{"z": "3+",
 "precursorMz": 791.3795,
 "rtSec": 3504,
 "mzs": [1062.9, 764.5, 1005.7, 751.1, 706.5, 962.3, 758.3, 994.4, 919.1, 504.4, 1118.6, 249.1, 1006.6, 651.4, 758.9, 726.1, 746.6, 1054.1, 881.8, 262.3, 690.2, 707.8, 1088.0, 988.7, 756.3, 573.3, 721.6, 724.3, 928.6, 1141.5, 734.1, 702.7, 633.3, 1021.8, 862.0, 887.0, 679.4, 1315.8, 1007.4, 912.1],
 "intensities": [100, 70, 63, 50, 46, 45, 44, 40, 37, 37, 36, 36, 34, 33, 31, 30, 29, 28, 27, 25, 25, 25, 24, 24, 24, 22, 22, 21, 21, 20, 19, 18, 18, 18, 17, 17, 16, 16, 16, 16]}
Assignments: y2 +SR = 262.3, y4 +LE = 504.4, y6 +SD = 706.5, y9 +GNK = 1005.7, y10 +I = 1118.6, y12++ +M[Oxidation]L = 690.2, y13++ +I = 746.6, y17++ = 962.3, y19++ +SN = 1062.9, b2 +[Gln->pyro-Glu]-QH = 249.1, b6 = 651.4, b9 +MVI = 994.4, b10 +M[Oxidation] = 1141.5, b6-H2O = 633.3, y9 isotope = 1006.6
Shortlist:
  [Gln->pyro-Glu]-QHSNSNMVIM[Oxidation]LIGNKSDLESR	0.98
Chemical formula: C97H162N30O35S2 | Explained intensity: 47% | Bonds covered: 11 of 20 | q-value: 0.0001 | Taxon: Sus scrofa | Observed mass: 2371.117 Da | Order taken from the database: Q1-H2, S3-N4, S5-N6, M7-V8, G13-K15, S16-D17, L18-E19, S20-R21

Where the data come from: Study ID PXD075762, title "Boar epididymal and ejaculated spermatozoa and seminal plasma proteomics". Species sampled: Sus scrofa domesticus. Cleavage enzyme: trypsin. Instrument: LTQ Orbitrap Velos (fragmentation by CID). Expect fragment mass errors of up to 0.5 m/z.